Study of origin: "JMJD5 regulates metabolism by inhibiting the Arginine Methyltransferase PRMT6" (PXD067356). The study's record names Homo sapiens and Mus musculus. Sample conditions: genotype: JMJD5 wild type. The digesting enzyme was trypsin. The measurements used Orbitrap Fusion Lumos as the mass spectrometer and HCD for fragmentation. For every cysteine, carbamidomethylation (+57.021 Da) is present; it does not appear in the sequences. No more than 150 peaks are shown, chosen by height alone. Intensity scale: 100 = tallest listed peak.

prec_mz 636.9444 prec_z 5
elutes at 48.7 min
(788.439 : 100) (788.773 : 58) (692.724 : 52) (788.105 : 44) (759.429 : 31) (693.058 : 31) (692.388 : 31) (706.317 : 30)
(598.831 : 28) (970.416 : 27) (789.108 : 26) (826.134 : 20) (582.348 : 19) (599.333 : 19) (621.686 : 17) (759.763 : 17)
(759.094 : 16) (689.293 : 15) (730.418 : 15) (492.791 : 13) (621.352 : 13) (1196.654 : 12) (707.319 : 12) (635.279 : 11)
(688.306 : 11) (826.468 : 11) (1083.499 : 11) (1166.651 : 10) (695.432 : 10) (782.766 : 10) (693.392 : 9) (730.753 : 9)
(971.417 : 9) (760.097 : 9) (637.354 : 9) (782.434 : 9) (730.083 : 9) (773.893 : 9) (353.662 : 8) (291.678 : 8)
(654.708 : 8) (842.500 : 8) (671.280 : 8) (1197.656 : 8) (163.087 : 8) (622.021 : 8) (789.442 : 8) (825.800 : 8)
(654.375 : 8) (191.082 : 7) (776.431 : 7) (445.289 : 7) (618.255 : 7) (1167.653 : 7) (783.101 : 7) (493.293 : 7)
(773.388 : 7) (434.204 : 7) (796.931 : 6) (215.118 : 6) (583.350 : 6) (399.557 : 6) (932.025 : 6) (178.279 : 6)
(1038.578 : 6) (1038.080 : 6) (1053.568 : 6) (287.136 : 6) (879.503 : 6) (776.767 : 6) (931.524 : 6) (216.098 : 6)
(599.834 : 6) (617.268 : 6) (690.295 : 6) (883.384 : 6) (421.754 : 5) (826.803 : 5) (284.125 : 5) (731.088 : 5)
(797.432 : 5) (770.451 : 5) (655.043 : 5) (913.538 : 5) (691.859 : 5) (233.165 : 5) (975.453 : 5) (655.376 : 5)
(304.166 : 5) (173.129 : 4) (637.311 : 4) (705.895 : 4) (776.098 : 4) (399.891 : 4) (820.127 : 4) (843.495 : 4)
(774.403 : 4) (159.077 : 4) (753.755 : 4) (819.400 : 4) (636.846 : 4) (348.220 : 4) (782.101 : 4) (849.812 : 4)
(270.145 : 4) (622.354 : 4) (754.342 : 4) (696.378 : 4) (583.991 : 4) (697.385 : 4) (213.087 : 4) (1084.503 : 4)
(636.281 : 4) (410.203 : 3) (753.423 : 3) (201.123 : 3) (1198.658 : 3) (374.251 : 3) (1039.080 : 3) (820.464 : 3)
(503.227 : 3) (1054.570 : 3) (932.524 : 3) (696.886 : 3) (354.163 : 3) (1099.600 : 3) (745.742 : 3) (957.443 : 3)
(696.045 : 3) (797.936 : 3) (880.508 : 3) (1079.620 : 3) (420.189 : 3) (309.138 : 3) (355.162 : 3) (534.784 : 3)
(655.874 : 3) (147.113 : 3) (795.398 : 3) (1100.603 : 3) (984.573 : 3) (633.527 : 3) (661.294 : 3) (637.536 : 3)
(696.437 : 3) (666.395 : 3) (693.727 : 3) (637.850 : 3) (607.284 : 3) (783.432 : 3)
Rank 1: TGGAFSNALSSLNVLRPGEIPDAAFIHAARK
Reliability: 0.99
Chemical formula: C141H226N42O42 | Calculated mass: 3179.6840 Da | Share of listed intensity explained: 74% | Protein's organism: Homo sapiens | Neutral mass: 3179.686 Da | Order not fixed by the main ion series: T1-G2, S6-N7, L15-R16, P17-I20, A29-R30
Fragment assignments:
- y1, 147.11
- b2, 159.08
- LS-CO internal, 173.13
- LS internal, 201.12
- PD internal, 213.09
- b3, 216.10
- PGE internal, 284.13
- b4, 287.14
- y5++, 291.68
- y6++, 348.22
- PDAA internal, 355.16
- y3, 374.25
- y11+++, 399.56
- y11+++ isotope, 399.89
- AFSN internal, 420.19
- y7++, 421.75
- b5, 434.20
- y4, 445.29
- y9++, 492.79
- y9++ isotope, 493.29
- b6-H2O, 503.23
- y5, 582.35
- y5 isotope, 583.35
- y11++, 598.83
- y11++ isotope, 599.33
- y11++ 2nd isotope, 599.83
- a7, 607.28
- b7-H2O, 617.27
- b7-NH3, 618.26
- y17+++, 621.35
- y17+++ isotope, 621.69
- y17+++ 2nd isotope, 622.02
- y17+++ 3rd isotope, 622.35
- b7, 635.28
- b7 isotope, 636.28
- y18+++, 654.38
- y18+++ isotope, 654.71
- y18+++ 2nd isotope, 655.04
- y18+++ 3rd isotope, 655.38
- b8-H2O, 688.31
- b8-NH3, 689.29
- b8-NH3 isotope, 690.30
- y19+++, 692.39
- y19+++ isotope, 692.72
- y19+++ 2nd isotope, 693.06
- y19+++ 3rd isotope, 693.39
- y6, 695.43
- y6 isotope, 696.44
- b8, 706.32
- b8 isotope, 707.32
- y20+++, 730.08
- y20+++ isotope, 730.42
- y20+++ 2nd isotope, 730.75
- y20+++ 3rd isotope, 731.09
- y21+++, 759.09
- y21+++ isotope, 759.43
- y21+++ 2nd isotope, 759.76
- y21+++ 3rd isotope, 760.10
- y22+++, 788.11
- y22+++ isotope, 788.44
- y22+++ 2nd isotope, 788.77
- y22+++ 3rd isotope, 789.11
- y15++, 796.93
- y15++ isotope, 797.43
- y15++ 2nd isotope, 797.94
- b9, 819.40
- y23+++, 825.80
- y23+++ isotope, 826.13
- y23+++ 2nd isotope, 826.47
- y23+++ 3rd isotope, 826.80
- y7, 842.50
- y8, 913.54
- y17++, 931.52
- y17++ isotope, 932.03
- y17++ 2nd isotope, 932.52
- b11-H2O, 975.45
- y9, 984.57
- y19++, 1038.08
- y19++ isotope, 1038.58
- y19++ 2nd isotope, 1039.08
- y10, 1099.60
- y10 isotope, 1100.60
- y11, 1196.65
- y11 isotope, 1197.66
- y11 2nd isotope, 1198.66